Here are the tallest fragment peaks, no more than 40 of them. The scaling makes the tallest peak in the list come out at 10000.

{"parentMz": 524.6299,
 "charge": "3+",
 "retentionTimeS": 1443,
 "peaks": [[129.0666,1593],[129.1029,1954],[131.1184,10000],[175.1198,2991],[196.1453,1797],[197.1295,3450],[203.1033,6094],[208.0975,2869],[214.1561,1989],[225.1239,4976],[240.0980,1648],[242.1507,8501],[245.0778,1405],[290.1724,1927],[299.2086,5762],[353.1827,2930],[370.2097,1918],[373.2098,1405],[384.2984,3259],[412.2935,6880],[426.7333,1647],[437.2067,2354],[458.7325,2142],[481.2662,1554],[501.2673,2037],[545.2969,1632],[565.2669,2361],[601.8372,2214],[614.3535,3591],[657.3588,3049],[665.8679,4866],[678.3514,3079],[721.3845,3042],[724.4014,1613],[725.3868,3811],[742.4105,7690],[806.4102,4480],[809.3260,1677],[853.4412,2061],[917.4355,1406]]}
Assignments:
175.1198 y1
481.2662 y7²⁺
545.2969 y8²⁺
601.8372 y9²⁺
665.8679 y10²⁺
242.1507 b2
370.2097 b3
657.3588 y10-NH3²⁺
721.3845 y11-NH3²⁺
225.1239 b2-NH3
353.1827 b3-NH3
214.1561 a2
Likeliest peptide: LQQLQMEKERLR
Conf.: highly likely, 90%
PTMs: none
Calculated mass: 1570.8613 Da
Bond coverage: 5 of 11
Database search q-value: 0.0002
Protein: Transcriptional coactivator YAP1 (YAP1, P46937)
Observed mass: 1570.868 Da

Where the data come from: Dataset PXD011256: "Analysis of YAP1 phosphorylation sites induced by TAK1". The biological source of the sample is Homo sapiens. The study maps YAP residues phosphorylated by the kinase TAK1. Flag-tagged YAP was immunoprecipitated from HEK293T cells co-transfected with HA-tagged wild-type TAK1 or a kinase-dead TAK1 mutant, and its phosphorylation sites were compared by LC-MS/MS. Conditions of this sample: strain: HEK293T; material: cells; genotype: Flag-YAP with HA-TAK1 kinase-dead overexpression; extract: anti-Flag immunoprecipitate (YAP). The peptides result from digestion with trypsin. Instrument and fragmentation method: LTQ Orbitrap Elite, HCD.